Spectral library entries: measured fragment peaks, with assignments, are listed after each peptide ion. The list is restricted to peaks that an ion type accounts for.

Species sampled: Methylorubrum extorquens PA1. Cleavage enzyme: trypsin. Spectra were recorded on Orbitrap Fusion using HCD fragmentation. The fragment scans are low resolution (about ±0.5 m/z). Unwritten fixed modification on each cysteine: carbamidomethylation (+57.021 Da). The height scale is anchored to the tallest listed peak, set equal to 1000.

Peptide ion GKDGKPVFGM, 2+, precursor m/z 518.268
120.19 <151> imm F
150.06 <218> y1
169.14 <177> b2-NH3
186.04 <495> b2
207.09 <273> y2
301.13 <122> b3
354.15 <175> y3
486.39 <170> b5
489.78 <124> y9²⁺
509.10 <1000> prec-H2O²⁺
550.24 <475> y5
551.30 <106> y5+i
682.47 <228> b7
735.40 <248> y7
829.50 <119> b8
850.46 <790> y8
851.45 <145> y8+i
Posterior probability: 0.99

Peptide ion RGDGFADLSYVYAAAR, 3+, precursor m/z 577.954
136.09 <677> imm Y
175.24 <114> y1
229.24 <117> y2-NH3
317.07 <127> y3
388.15 <338> y4
551.33 <1000> y5
552.35 <155> y5+i
650.35 <487> y6
719.36 <712> b7
813.60 <256> y7
832.44 <174> b8
901.49 <429> b9-H2O
902.55 <155> b9-H2O+i
1082.55 <292> b10
Posterior probability: 0.99

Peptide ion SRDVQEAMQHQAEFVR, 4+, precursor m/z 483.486
175.17 <437> y1
293.74 <207> b5²⁺
359.09 <815> b3
421.29 <396> y3
443.76 <788> y7²⁺
458.20 <1000> b4
550.42 <221> y4
573.23 <588> y9²⁺
586.38 <600> b5
608.83 <672> y10²⁺
621.41 <598> y5
656.00 <217> b11²⁺
673.50 <402> y11²⁺
687.41 <239> a6
715.46 <386> b6
749.50 <681> y6
750.54 <237> y6+i
769.39 <236> b7-NH3
886.54 <459> y7
887.64 <183> y7+i
1014.57 <244> y8
Posterior probability: 0.99

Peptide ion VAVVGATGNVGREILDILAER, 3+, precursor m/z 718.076
143.17 <73> a2
171.07 <235> b2
175.18 <43> y1
270.11 <186> b3
341.27 <48> a4
712.22 <38> prec-H2O³⁺
778.27 <219> y14²⁺
828.76 <169> y15²⁺
833.11 <43> b17²⁺
892.82 <1000> y17²⁺
942.34 <588> y8 or y18²⁺
992.05 <132> y19²⁺
Posterior probability: 0.99